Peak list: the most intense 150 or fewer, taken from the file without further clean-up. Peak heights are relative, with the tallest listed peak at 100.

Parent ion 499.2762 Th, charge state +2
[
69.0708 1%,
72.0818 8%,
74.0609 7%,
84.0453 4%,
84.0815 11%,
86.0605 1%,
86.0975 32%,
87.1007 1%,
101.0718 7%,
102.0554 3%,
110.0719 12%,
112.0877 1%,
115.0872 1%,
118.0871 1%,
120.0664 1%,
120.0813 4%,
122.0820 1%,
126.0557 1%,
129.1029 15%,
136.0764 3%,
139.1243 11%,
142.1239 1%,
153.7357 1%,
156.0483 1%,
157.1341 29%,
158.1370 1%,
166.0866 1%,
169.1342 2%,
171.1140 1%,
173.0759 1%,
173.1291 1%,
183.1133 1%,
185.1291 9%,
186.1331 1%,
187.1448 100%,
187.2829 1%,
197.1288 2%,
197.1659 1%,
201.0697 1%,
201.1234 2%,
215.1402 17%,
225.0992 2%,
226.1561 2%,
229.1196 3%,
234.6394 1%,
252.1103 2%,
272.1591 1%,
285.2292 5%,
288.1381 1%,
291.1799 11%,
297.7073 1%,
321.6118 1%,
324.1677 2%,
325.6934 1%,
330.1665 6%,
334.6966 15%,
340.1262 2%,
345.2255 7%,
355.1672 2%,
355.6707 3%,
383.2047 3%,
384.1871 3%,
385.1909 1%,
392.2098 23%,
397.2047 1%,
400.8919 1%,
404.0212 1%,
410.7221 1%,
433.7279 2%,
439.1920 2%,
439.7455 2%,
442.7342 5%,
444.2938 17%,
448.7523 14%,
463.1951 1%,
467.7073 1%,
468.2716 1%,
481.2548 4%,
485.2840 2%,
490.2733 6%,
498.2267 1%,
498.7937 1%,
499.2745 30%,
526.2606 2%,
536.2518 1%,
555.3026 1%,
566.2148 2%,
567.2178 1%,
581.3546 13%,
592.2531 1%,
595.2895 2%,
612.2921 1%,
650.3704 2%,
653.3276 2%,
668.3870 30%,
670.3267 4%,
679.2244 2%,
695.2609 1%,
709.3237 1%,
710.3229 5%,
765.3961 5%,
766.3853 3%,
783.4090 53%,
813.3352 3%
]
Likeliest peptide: TLDSHVRGI
Assignment confidence: firm, 99%
Next best: nothing close
Calculated monoisotopic mass: 996.5352 Da
Explained intensity: 70%
Backbone bonds with an ion: 7 of 8
Neutral mass: 996.538 Da
Labelled peaks:
72.0818 imm(V)
74.0609 a1
86.0975 imm(L/I)
87.1007 imm(L/I) isotope
110.0719 imm(H)
112.0877 imm(R-17)
171.1140 y2-18
187.1448 a2
197.1288 b2-18
201.1234 int. LD-28
215.1402 b2
225.0992 int. SH
229.1196 int. LD
291.1799 y5^2+
324.1677 int. SHV
325.6934 y6-18^2+
330.1665 b3
334.6966 y6^2+
340.1262 int. DSH
345.2255 y3
383.2047 y7-18^2+
392.2098 y7^2+
433.7279 b8^2+
439.1920 int. DSHV
439.7455 y8-18^2+
444.2938 y4
448.7523 y8^2+
490.2733 parent-18^2+
499.2745 parent^2+
536.2518 b5-18
581.3546 y5
650.3704 y6-18
653.3276 b6
668.3870 y6
765.3961 y7-18
766.3853 y7-17
783.4090 y7

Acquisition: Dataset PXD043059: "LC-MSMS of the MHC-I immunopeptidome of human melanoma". Material from Homo sapiens was analysed. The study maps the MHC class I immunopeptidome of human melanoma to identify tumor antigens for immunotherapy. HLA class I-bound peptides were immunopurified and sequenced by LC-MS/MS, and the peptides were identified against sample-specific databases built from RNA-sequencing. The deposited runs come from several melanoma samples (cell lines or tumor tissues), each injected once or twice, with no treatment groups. The sample: extract: MHC class I immunoprecipitated peptides. Measurement was carried out with no protease digestion. Acquisition was done on orbitrap.